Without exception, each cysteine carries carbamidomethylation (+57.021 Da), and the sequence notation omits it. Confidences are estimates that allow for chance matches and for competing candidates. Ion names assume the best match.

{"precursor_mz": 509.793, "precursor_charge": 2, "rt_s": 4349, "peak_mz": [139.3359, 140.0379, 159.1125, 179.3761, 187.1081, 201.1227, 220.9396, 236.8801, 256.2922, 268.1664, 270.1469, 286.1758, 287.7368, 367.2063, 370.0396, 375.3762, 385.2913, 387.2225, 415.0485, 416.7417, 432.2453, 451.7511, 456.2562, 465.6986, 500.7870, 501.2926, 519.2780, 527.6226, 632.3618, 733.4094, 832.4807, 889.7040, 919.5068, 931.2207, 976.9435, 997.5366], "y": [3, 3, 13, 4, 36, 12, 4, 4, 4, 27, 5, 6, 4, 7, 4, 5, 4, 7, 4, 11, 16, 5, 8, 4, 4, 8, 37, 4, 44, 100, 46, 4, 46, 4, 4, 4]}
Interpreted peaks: none
Leading candidate: no peptide assigned
Observed mass: 1017.571 Da

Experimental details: Sample organism: Saccharomyces cerevisiae. Peptides were generated by digestion with trypsin. Instrument = LTQ Orbitrap Elite; fragmentation = HCD.